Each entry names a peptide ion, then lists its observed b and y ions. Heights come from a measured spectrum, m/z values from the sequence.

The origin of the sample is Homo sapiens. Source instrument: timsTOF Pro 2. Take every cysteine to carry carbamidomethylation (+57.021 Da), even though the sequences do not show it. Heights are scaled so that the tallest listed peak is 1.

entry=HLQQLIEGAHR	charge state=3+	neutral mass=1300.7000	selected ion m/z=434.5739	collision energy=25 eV
440.236 ... 1.000 "y4"
507.267 ... 0.427 "b4"
569.279 ... 0.461 "y5"
682.363 ... 0.528 "y6"
733.436 ... 0.247 "b6"
795.447 ... 0.618 "y7"
//

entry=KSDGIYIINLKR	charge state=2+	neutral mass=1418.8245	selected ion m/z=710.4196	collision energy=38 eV
388.183 ... 0.950 "b4"
501.267 ... 0.086 "b5"
530.341 ... 0.350 "y4"
643.425 ... 0.336 "y5"
664.330 ... 0.364 "b6"
756.509 ... 1.000 "y6"
777.414 ... 0.207 "b7"
890.498 ... 0.100 "b8"
919.572 ... 0.843 "y7"
1004.541 ... 0.071 "b9"
1032.656 ... 0.322 "y8"
1089.678 ... 0.529 "y9"
1204.705 ... 0.436 "y10"
1245.720 ... 0.322 "b11"
1291.737 ... 0.279 "y11"
//

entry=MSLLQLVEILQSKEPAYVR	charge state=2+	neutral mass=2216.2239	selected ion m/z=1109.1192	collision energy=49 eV
332.164 ... 0.245 "b3"
437.251 ... 0.266 "y3"
445.248 ... 0.117 "b4"
508.288 ... 0.346 "y4"
573.307 ... 0.404 "b5"
605.341 ... 1.000 "y5"
686.391 ... 0.128 "b6"
734.383 ... 0.245 "y6"
785.459 ... 0.213 "b7"
862.478 ... 0.053 "y7"
914.502 ... 0.218 "b8"
949.510 ... 0.133 "y8"
1027.586 ... 0.186 "b9"
1077.569 ... 0.207 "y9"
1140.670 ... 0.059 "b10"
1190.653 ... 0.378 "y10"
1268.728 ... 0.053 "b11"
1303.737 ... 0.053 "y11"
1355.760 ... 0.059 "b12"
1432.779 ... 0.059 "y12"
1483.855 ... 0.053 "b13"
1531.848 ... 0.053 "y13"
1612.898 ... 0.149 "b14"
1644.932 ... 0.112 "y14"
//

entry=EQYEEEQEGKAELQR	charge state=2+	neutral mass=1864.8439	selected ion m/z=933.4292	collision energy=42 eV
258.108 ... 0.462 "b2"
303.178 ... 0.264 "y2"
416.262 ... 1.000 "y3"
421.172 ... 0.245 "b3"
545.304 ... 0.245 "y4"
550.214 ... 0.226 "b4"
679.257 ... 0.198 "b5"
801.458 ... 0.274 "y7"
808.300 ... 0.340 "b6"
930.500 ... 0.406 "y8"
936.358 ... 0.443 "b7"
1058.559 ... 0.509 "y9"
1065.401 ... 0.094 "b8"
1187.601 ... 0.104 "y10"
1316.644 ... 0.349 "y11"
1445.687 ... 0.255 "y12"
1450.597 ... 0.443 "b12"
1563.681 ... 0.208 "b13"
1608.750 ... 0.245 "y13"
1691.740 ... 0.104 "b14"
//

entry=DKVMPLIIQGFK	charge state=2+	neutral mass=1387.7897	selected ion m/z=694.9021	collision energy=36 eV
244.129 ... 0.169 "b2"
479.261 ... 0.155 "y4"
571.291 ... 1.000 "b5"
705.429 ... 0.563 "y6"
915.566 ... 0.380 "y8"
1046.607 ... 0.155 "y9"
1145.675 ... 0.366 "y10"
//

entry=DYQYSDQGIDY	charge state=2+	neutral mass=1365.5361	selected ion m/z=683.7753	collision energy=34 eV
279.098 ... 1.000 "b2"
297.108 ... 0.774 "y2"
407.156 ... 0.917 "b3"
410.192 ... 0.323 "y3"
467.214 ... 0.256 "y4"
570.219 ... 0.436 "b4"
595.272 ... 0.248 "y5"
657.251 ... 0.158 "b5"
710.299 ... 0.293 "y6"
772.278 ... 0.361 "b6"
797.331 ... 0.504 "y7"
957.358 ... 0.316 "b8"
960.395 ... 0.165 "y8"
1070.443 ... 0.556 "b9"
//

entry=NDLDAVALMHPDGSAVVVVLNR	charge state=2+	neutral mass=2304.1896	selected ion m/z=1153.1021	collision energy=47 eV
600.383 ... 0.569 "y5"
628.294 ... 0.169 "b6"
812.415 ... 0.646 "b8"
943.455 ... 0.646 "b9"
1080.514 ... 0.369 "b10"
1225.690 ... 1.000 "y12"
1362.749 ... 0.400 "y13"
1606.873 ... 0.415 "y15"
//

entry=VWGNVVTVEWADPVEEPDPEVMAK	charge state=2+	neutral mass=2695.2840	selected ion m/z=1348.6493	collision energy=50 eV
349.190 ... 0.360 "y3"
448.259 ... 0.128 "y4"
457.219 ... 0.779 "b4"
556.288 ... 0.314 "b5"
577.301 ... 1.000 "y5"
655.356 ... 0.116 "b6"
674.354 ... 0.419 "y6"
756.404 ... 0.465 "b7"
855.472 ... 0.500 "b8"
886.434 ... 0.279 "y8"
984.515 ... 0.116 "b9"
1015.477 ... 0.640 "y9"
1144.519 ... 0.116 "y10"
1170.594 ... 0.128 "b10"
1241.631 ... 0.291 "b11"
1340.640 ... 0.395 "y12"
1356.658 ... 0.384 "b12"
1455.667 ... 0.604 "y13"
1526.704 ... 0.116 "y14"
1552.779 ... 0.140 "b14"
1681.822 ... 0.570 "b15"
//

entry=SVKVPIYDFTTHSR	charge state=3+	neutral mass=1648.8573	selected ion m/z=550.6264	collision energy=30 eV
315.203 ... 0.211 "b3"
374.690 ... 0.266 "y6²⁺"
399.210 ... 0.211 "y3"
414.271 ... 0.406 "b4"
500.258 ... 0.602 "y4"
511.324 ... 0.422 "b5"
513.736 ... 1.000 "y8²⁺"
601.305 ... 0.812 "y5"
618.804 ... 0.234 "y10²⁺"
624.408 ... 0.203 "b6"
668.338 ... 0.359 "y11²⁺"
748.374 ... 0.141 "y6"
863.401 ... 0.078 "y7"
902.498 ... 0.562 "b8"
1026.464 ... 0.078 "y8"
1139.548 ... 0.305 "y9"
1236.601 ... 0.203 "y10"
//

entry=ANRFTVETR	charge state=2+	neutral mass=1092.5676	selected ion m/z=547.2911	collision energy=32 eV
276.167 ... 0.828 "y2"
504.278 ... 0.839 "y4"
590.305 ... 1.000 "b5"
605.325 ... 0.437 "y5"
689.373 ... 0.460 "b6"
752.394 ... 0.126 "y6"
818.416 ... 0.253 "b7"
//

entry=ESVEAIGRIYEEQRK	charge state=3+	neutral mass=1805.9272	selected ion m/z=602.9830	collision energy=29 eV
316.150 ... 0.238 "b3"
421.722 ... 0.594 "b8²⁺"
478.264 ... 1.000 "b9²⁺"
629.314 ... 0.441 "b6"
746.399 ... 0.245 "y12²⁺"
839.450 ... 0.175 "y14²⁺"
842.437 ... 0.413 "b8"
955.521 ... 0.434 "b9"
//